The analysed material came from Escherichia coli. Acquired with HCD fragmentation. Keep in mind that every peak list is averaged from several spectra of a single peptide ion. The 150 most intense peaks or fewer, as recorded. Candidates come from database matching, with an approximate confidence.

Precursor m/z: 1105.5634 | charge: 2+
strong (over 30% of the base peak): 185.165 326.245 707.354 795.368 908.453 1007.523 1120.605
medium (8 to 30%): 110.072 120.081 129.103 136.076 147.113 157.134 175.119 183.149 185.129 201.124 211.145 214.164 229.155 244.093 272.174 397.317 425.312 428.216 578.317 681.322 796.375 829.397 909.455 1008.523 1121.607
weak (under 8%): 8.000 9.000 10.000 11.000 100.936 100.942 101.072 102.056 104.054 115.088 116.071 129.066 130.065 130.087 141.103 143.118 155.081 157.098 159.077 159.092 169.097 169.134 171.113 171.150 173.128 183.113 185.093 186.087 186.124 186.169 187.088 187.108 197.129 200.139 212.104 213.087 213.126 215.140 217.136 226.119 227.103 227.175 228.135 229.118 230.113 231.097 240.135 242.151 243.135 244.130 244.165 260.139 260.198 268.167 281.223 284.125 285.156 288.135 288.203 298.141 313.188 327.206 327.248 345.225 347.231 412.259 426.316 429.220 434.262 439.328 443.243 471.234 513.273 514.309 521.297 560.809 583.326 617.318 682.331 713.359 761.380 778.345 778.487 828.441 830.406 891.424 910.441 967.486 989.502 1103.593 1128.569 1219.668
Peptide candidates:
- KEM(+15.99)NEFPVVLVINCGSSSIK, 98%
Calculated mass: 2209.1123 Da
Order not fixed by the main ion series: K1-V8
Fragment matches: {"908.453": "y9", "326.245": "internal LVI", "795.368": "y8", "1120.605": "y11", "1007.523": "y10", "909.455": "y9 13C", "129.103": "y1-H2O", "1121.607": "y11 13C", "120.081": "immonium F", "681.322": "y7", "1008.523": "y10 13C", "425.312": "internal VLVI", "796.375": "y8 13C", "147.113": "y1", "578.317": "y6", "327.248": "internal LVI 13C", "891.424": "y9-NH3", "260.198": "y2", "778.345": "y8-NH3", "102.056": "immonium E", "130.087": "y1-NH3", "104.054": "immonium M", "434.262": "y4", "347.231": "y3", "240.135": "b2-H2O", "426.316": "internal VLVI 13C", "560.809": "y11^2", "682.331": "y7 13C", "1219.668": "y12", "521.297": "y5", "989.502": "y10-H2O", "327.206": "internal VIN"}